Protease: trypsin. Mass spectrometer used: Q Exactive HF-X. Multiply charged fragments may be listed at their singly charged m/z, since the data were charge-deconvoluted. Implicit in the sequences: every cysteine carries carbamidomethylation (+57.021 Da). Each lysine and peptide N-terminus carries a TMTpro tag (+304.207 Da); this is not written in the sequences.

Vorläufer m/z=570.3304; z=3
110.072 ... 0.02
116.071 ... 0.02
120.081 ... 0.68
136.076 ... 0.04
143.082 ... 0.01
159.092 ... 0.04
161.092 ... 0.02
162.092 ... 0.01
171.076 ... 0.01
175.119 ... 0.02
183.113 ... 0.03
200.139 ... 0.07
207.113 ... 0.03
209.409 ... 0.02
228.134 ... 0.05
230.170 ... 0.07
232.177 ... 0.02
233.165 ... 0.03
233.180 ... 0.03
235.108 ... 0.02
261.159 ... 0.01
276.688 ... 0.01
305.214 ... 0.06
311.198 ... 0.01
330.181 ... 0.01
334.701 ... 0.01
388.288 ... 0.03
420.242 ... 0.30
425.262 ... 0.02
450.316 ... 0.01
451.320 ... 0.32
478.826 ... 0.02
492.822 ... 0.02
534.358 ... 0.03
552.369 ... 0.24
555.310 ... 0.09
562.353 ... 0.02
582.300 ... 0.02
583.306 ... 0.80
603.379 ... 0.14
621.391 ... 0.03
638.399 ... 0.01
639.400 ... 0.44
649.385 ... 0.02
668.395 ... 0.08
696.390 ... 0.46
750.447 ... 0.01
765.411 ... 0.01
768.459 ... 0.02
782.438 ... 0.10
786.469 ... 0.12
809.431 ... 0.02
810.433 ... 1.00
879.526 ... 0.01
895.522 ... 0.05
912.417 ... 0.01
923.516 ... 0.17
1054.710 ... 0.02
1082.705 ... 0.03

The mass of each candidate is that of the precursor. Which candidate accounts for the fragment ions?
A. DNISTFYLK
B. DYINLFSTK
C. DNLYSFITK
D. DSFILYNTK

DYINLFSTK, option B. b and y ions matched in the spectrum: 2 for A, 10 for B, 5 for C and 4 for D.

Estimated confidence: 99%
Fragment assignments:
- F immonium, 120.081
- Y immonium, 136.076
- IN-CO internal, 200.139
- FS-CO internal, 207.113
- IN internal, 228.134
- LF-CO internal, 233.165
- FS internal, 235.108
- LF internal, 261.159
- y2++, 276.688
- intact tag, 305.214
- y3-H2O++, 311.198
- b1, 420.242
- y1, 451.320
- y2-H2O, 534.358
- y2, 552.369
- a2, 555.310
- b2, 583.306
- y3-H2O, 621.391
- y3, 639.400
- a3, 668.395
- b3, 696.390
- y4-H2O, 768.459
- a4, 782.438
- y4, 786.469
- b4, 810.433
- a5, 895.522
- b5, 923.516